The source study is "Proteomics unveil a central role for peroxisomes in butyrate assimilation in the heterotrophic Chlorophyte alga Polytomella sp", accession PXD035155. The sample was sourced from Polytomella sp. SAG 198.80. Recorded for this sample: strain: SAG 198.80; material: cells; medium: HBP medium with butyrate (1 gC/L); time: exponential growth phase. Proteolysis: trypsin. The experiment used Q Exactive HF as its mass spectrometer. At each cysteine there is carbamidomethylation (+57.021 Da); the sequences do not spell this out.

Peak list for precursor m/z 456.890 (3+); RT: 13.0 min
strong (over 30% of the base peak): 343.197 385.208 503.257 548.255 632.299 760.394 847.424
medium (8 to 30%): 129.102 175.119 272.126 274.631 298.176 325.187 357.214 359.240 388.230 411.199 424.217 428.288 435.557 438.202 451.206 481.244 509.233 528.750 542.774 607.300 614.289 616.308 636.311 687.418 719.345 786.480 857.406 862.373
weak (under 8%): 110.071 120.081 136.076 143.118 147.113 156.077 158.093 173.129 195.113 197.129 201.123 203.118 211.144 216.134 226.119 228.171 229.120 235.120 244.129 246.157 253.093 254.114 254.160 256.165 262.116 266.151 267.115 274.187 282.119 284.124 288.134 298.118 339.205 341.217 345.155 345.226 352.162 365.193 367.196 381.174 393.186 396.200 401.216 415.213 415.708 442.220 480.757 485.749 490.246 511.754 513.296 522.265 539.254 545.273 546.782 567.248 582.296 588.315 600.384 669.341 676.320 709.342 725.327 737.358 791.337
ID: M[Oxidation]FNLSKEDNVR
Reliability: 0.99
Competing matches: n/a
PTMs: oxidation on M1; Calculated monoisotopic mass: 1367.6503 Da; Cleavages seen: 8 of 10; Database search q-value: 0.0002; From protein: 40S ribosomal protein S6 (PPAR00522_LOCUS1364, A0A7S0UK36); Residues: 146-156; Precursor neutral mass: 1367.648 Da; Order not fixed by the main ion series: M1-N3
Peak annotations: 175.119 y1 +R; 274.187 y2 +V; 388.230 y3 +N; 503.257 y4 +D; 632.299 y5 +E; 760.394 y6 +K; 847.424 y7 +S; 424.217 y7^2; 480.757 y8^2 +L; 737.358 b6; 158.093 y1-NH3; 614.289 y5-H2O; 415.213 y7-H2O^2; 415.708 y7-NH3^2; 345.155 b3-CH4SO; 545.273 b5-CH4SO; 267.115 a2; 435.557 precursor-CH4SO^3; 120.081 imm. F
Another precursor seems to contribute: EWPPADGAPASHH (3+, m/z 457.87): 156.077 y1; 451.206 y4; 548.255 y5; 676.320 y7; 791.337 y8